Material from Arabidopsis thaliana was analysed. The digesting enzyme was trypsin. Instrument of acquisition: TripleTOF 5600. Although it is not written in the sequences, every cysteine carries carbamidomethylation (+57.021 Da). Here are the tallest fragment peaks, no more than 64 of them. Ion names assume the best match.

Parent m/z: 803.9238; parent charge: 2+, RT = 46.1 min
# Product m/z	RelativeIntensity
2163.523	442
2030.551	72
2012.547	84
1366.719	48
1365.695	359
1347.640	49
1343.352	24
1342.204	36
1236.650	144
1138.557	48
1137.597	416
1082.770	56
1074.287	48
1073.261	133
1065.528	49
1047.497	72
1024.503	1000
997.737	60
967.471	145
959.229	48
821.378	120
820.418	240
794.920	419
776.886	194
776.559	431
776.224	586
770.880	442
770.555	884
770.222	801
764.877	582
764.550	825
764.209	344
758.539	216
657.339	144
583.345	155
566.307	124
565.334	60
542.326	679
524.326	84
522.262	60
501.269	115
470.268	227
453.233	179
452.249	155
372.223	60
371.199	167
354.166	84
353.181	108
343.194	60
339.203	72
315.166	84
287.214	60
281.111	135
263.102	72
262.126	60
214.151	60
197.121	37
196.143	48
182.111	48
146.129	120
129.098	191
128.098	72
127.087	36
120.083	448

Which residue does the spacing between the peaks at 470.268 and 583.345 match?
gap=113.077; residue=leucine or isoleucine (L/I); residue mass=113.084

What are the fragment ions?
ion	m/z
y5	542.326
y7 +YD	820.418
y8 +F	967.471
y9 +G	1024.503
y10 +L	1137.597
y11 +V	1236.650
y12 +E	1365.695
b3 +QIE	371.199
b4 +V	470.268
b5 +L	583.345
b9	1065.528
y3-NH3	315.166
b3-H2O	353.181
b3-NH3	354.166
b4-H2O	452.249
b4-NH3	453.233
b5-H2O	565.334
b9-H2O	1047.497
a2	214.151
a3	343.194
parent-H2O²⁺	794.920
int. PLQ	339.203
immonium F	120.083

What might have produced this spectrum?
{"QIEVLGFYDPLQGK": "99%"}

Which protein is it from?
Small ribosomal subunit protein bS16cy (RPS16-1, O65686), residues 33 to 46 (other genes whose proteins hold it: 1).

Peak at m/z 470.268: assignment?
The m/z 470.268 peak is b4, meaning the first 4 residues (QIEV), charge 1+.

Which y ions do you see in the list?
y5, y7, y8, y9, y10, y11 and y12.